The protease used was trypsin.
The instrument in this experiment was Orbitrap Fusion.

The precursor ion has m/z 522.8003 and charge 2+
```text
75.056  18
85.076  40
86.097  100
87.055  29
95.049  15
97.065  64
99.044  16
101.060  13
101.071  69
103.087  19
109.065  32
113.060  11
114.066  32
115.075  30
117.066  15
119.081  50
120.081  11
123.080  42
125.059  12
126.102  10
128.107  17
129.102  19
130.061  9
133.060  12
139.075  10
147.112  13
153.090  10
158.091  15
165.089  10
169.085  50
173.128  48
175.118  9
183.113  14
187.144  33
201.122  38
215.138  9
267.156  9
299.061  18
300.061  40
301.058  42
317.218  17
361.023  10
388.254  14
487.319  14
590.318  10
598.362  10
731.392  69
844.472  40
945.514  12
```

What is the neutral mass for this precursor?
That works out to 1043.586 Da: (m/z − 1.00728) × 2.

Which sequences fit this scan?
VTLDEVAGLK
Match confidence: almost certain, 99%

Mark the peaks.
86.097 is immonium L/I | 731.392 is y7 | 173.128 is a2 | 844.472 is y8 | 201.122 is b2 | 129.102 is y1-H2O | 317.218 is y3 | 487.319 is y5 | 183.113 is b2-H2O | 388.254 is y4 | 147.112 is y1 | 945.514 is y9

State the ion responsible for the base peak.
m/z 86.097 represents immonium L/I, namely the immonium ion of leucine or isoleucine.